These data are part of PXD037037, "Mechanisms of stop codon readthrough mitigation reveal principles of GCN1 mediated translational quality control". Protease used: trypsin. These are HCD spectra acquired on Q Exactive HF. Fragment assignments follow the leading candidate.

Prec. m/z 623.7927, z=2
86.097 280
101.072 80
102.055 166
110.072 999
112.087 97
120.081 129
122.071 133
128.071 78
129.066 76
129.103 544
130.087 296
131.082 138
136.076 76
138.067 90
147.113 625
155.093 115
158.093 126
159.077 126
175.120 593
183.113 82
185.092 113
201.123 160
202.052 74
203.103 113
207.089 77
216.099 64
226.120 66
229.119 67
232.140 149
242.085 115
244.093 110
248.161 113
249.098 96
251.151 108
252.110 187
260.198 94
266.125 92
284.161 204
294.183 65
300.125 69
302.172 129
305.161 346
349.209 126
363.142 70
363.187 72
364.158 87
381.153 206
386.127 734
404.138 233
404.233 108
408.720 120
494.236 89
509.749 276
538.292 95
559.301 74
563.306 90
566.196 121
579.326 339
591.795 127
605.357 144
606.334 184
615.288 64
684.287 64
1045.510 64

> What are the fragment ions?
86.097 -> Imm-L/I; 110.072 -> Imm-H; 129.103 -> y1-H2O; 130.087 -> y1-NH3; 147.113 -> y1; 248.161 -> y2; 252.110 -> b2; 349.209 -> y3; 563.306 -> y5; 591.795 -> prec-CH4SO 2+

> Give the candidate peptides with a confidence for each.
  HNM[Oxidation]IGDVDTTK	almost certain

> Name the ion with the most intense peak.
At m/z 110.072: Imm-H, corresponding to the immonium ion of histidine.

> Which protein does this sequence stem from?
Lipase_3 domain-containing protein (CELE_W06B4.1, Q23196, Caenorhabditis elegans), residues 275 to 285.

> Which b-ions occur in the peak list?
b2.